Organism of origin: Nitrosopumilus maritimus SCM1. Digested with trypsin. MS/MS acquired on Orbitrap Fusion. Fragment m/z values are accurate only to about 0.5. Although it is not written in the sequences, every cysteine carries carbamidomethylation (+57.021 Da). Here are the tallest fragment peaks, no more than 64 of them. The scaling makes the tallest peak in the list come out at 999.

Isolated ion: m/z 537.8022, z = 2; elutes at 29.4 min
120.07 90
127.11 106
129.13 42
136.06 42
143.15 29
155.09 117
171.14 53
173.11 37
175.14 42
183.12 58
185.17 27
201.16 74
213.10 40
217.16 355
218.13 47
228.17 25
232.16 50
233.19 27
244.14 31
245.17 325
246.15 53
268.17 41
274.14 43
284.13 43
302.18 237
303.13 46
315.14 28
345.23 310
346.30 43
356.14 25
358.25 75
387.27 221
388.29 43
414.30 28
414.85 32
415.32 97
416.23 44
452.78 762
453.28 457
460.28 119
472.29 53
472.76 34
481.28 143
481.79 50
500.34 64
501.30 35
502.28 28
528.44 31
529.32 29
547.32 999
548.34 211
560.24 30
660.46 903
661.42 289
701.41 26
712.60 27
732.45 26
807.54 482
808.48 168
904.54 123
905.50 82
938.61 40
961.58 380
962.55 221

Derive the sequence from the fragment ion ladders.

Neutral precursor mass: 1073.590 Da, from m/z 537.8022 at charge 2+.

y series from the C-terminal end, starting value H2O + H+ (19.018):
y1 175.14: +156.12 = R
y2 232.16: +57.02 = G
y3 345.23: +113.07 = L/I
y4 460.28: +115.05 = D
y5 547.32: +87.04 = S
y6 660.46: +113.14 = L/I
y7 807.54: +147.08 = F
y8 904.54: +97.00 = P
y9 961.58: +57.04 = G
From the end of the y ladder to the whole peptide (MH+): 113.02 = L/I

b series, read from the N-terminus, starting from a proton (1.007):
b2 171.14: +170.13 = a gap that fits A + V, or G + L/I (order open)
b3 268.17: +97.03 = P
b4 415.32: +147.15 = F
b5 528.44: +113.12 = L/I

Spectrum assigned to IGPFISDIGR (calc. 1073.587 Da). Caveat: nothing in these steps tells L from I.

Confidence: 0.99
Marked peaks: {"547.32": "y5", "660.46": "y6", "452.78": "y8++", "807.54": "y7", "961.58": "y9", "345.23": "y3", "661.42": "y6 isotope", "387.27": "a4", "962.55": "y9 isotope", "548.34": "y5 isotope", "808.48": "y7 isotope", "481.28": "y9++", "904.54": "y8", "460.28": "y4", "415.32": "b4", "120.07": "imm. F", "905.50": "y8 isotope", "500.34": "a5", "171.14": "b2", "232.16": "y2", "175.14": "y1", "268.17": "b3", "528.44": "b5", "143.15": "a2"}